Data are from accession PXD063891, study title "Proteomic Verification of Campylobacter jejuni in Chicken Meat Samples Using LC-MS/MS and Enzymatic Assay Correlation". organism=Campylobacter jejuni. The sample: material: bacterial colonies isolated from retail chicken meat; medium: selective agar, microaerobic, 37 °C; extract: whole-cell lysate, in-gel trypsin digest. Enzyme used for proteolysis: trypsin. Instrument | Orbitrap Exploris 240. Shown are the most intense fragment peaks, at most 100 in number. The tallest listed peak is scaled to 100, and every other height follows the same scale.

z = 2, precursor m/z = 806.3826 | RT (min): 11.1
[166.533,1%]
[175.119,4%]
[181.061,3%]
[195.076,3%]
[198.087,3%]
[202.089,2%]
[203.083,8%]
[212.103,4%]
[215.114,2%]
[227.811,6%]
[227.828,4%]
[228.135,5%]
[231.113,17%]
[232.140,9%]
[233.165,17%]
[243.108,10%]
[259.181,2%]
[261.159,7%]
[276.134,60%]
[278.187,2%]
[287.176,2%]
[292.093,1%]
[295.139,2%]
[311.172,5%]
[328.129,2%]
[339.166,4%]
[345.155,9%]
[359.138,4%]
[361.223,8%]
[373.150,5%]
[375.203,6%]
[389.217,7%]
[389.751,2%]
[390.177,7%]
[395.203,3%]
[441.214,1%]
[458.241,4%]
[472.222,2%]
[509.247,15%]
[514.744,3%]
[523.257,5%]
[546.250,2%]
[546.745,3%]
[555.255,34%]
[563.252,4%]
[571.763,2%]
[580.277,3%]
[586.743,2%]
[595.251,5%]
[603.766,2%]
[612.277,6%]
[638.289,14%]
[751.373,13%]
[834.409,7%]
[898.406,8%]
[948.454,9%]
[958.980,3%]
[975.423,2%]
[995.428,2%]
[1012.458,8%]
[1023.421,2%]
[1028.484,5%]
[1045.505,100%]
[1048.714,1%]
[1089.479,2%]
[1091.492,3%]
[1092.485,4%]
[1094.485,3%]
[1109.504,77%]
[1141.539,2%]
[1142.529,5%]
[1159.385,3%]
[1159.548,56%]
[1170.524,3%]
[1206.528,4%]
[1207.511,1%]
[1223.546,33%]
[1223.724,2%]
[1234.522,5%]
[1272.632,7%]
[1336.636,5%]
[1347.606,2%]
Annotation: 175.119 = y1 +R; 232.140 = y2 +G; 395.203 = y3 +Y; 509.247 = y4 +N; 638.289 = y5 +E; 751.373 = y6 +L; 898.406 = y7 +M(ox); 1012.458 = y8 +N; 1109.504 = y9 +P; 555.255 = y9++; 1223.546 = y10 +N; 612.277 = y10++; 1336.636 = y11 +I; 276.134 = b3 +GAF; 389.217 = b4 +I; 215.114 = y2-NH3; 834.409 = y7-CH4SO; 948.454 = y8-CH4SO; 995.428 = y8-NH3; 1045.505 = y9-CH4SO; 1091.492 = y9-H2O; 1092.485 = y9-NH3; 523.257 = y9-CH4SO++; 546.250 = y9-H2O++; 546.745 = y9-NH3++; 1159.548 = y10-CH4SO; 1206.528 = y10-NH3; 580.277 = y10-CH4SO++; 603.766 = y10-NH3++; 1272.632 = y11-CH4SO; 361.223 = a4; 212.103 = int(NP); 228.135 = int(IN); 233.165 = int(FI-CO); 261.159 = int(FI); 359.138 = int(PNM(ox)); 375.203 = int(FIN); 472.222 = int(PNM(ox)L)
Rank 1: GAFINPNM(ox)LENYGR [99%]
PTMs: oxidation on M8
Formula: C70H106N20O22S
Calculated mass: 1610.7511 Da
Share of listed intensity explained: 77%
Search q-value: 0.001
Precursor neutral mass: 1610.751 Da